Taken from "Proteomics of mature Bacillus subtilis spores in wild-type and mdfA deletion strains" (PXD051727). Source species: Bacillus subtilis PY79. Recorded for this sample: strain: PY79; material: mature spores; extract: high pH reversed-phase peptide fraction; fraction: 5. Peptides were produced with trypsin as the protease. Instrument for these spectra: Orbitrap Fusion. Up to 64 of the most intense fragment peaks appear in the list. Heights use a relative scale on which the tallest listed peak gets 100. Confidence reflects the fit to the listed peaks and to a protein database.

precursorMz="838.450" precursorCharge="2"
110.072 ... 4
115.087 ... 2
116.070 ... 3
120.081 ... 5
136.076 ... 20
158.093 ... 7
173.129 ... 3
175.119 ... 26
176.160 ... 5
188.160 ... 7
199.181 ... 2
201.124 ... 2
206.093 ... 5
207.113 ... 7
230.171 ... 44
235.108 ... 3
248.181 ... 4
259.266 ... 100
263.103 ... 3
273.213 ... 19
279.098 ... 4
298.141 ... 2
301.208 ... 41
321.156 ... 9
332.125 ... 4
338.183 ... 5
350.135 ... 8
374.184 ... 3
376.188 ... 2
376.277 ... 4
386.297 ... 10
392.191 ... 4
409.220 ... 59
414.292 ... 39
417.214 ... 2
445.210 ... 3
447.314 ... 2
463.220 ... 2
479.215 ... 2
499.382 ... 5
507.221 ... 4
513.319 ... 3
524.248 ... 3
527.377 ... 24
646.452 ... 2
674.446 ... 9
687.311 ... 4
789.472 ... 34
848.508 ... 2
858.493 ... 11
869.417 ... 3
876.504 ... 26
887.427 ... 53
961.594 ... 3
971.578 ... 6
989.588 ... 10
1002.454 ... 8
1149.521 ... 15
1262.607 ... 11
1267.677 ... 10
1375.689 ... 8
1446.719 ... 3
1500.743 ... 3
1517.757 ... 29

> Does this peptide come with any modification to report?
Yes, report a TMT 6/10/11-plex tag on the N-terminus.

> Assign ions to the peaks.
y1 = 175.12; y2 = 338.18; y3 = 409.22; y4 = 524.25; y5 = 687.31; y7 = 887.43; y8 = 1002.45; y9 = 1149.52; y10 = 1262.61; y11 = 1375.69; b1 = 301.21; b2 = 414.29; b3 = 527.38; b4 = 674.45; b5 = 789.47; b6 = 876.50; b7 = 989.59; b9 = 1267.68; y1-NH3 = 158.09; y2-NH3 = 321.16; y3-NH3 = 392.19; y4-NH3 = 507.22; y7-H2O = 869.42; b6-H2O = 858.49; b7-H2O = 971.58; a1 = 273.21; a2 = 386.30; a3 = 499.38; a4 = 646.45; a6 = 848.51; a7 = 961.59; int(SL-CO) = 173.13; int(SL) = 201.12; int(AY-CO) = 207.11; int(AY) = 235.11; int(FD) = 263.10; int(YD) = 279.10; int(FDS-H2O) = 332.13; int(FDS) = 350.14; int(IFD) = 376.19; int(IFDS) = 463.22; int(DSLY) = 479.22; immonium F = 120.08; immonium Y = 136.08; whole tag = 230.17

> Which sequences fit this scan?
(+229.16)-ALIFDSLYDAYR
Certainty: 0.99